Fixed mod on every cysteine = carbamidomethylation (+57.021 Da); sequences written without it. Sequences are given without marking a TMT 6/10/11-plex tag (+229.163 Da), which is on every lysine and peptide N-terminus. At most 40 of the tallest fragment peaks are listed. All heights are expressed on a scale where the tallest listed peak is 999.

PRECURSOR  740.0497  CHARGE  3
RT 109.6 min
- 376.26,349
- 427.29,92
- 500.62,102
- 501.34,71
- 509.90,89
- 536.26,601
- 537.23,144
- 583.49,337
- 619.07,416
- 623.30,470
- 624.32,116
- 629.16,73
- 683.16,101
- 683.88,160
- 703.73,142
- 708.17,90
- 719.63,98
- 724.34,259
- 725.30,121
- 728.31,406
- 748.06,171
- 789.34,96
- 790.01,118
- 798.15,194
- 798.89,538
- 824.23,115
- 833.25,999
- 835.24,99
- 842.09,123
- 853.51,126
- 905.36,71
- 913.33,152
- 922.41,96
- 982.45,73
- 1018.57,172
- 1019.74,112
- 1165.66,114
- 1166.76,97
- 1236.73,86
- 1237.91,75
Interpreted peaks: 536.26 is y(2), 798.89 is b(13)++, 623.30 is y(3), 619.07 is b(10)++, 376.26 is y(1), 583.49 is b(9)++, 724.34 is y(4), 1018.57 is b(8), 748.06 is b(12)++, 537.23 is y(2) iso1, 853.51 is y(5), 842.09 is b(14)++, 725.30 is y(4) iso1, 624.32 is y(3) iso1, 1165.66 is b(9), 1019.74 is b(8) iso1, 1166.76 is b(9) iso1, 922.41 is b(15)++, 789.34 is b(13)-H2O++, 427.29 is y(5)++ or b(2)-NH3, 509.90 is b(8)++, 1236.73 is b(10), 1237.91 is b(10) iso1, 982.45 is y(6), 905.36 is b(7)
Possible peptides:
* ITTDTGSLFAEETSCK [99%]
Modifications: only the fixed ones | Molecular formula: C89[13C]8H158N20[15N]2O34S | Calculated monoisotopic mass: 2217.1241 Da | Precursor error: +1.4 ppm | Matched intensity: 63% | Bond coverage: 9 of 15 | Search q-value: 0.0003 | Protein: Ras-related protein Rab-5A (PAPYR_4052, A0ABQ8UTA4) | Measured neutral mass: 2217.127 Da | Residues the ladder does not order: I1-S7

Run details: organism=Paratrimastix pyriformis. Conditions of this sample: material: cells; tmt channels: differential centrifugation subcellular fractions (LOPIT). Digestion was done with trypsin. The measurements used Orbitrap Fusion as the mass spectrometer and CID for fragmentation. Fragments were measured at unit resolution, so match them within 0.5 m/z.